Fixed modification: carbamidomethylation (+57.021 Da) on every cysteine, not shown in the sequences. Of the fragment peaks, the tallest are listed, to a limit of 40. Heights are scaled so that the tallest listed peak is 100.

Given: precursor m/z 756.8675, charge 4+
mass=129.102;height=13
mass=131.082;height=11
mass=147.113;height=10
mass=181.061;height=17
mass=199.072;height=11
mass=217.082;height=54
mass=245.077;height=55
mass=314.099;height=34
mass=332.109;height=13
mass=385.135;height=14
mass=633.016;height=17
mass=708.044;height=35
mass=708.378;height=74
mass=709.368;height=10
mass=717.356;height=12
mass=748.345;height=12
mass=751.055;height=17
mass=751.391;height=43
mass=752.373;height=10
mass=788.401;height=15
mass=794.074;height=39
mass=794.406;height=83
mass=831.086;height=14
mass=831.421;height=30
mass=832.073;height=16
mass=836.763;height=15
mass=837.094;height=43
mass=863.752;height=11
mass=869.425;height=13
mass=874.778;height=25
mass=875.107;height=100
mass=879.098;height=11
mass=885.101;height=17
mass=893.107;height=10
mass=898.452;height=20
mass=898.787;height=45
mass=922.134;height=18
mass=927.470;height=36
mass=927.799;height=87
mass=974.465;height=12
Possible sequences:
* DESANQEEPEARVPAQSESVRRPWEK	90%
Modified residues: none
Elemental formula: C126H198N40O47
Calculated mass: 3023.4333 Da
Precursor error: +2.5 ppm
Share of listed intensity explained: 67%
Taxon: Homo sapiens
Labelled peaks:
129.102  y1-H2O+
147.113  y1+
217.082  a2+
245.077  b2+
314.099  b3-H2O+
332.109  b3+
385.135  b4-H2O+
708.044  y18+++
708.378  y18+++ M+1
751.055  y19+++
751.391  y19+++ M+1
794.074  y20+++
794.406  y20+++ M+1
836.763  y21+++
837.094  y21+++ M+1
874.778  y22+++
898.452  y23+++
898.787  y23+++ M+1
927.470  y24+++
927.799  y24+++ M+1

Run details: Sample: Homo sapiens. Sample conditions: method: Q Exactive, LC-MS/MS. Digested with trypsin. For these spectra the fragmentation method was HCD.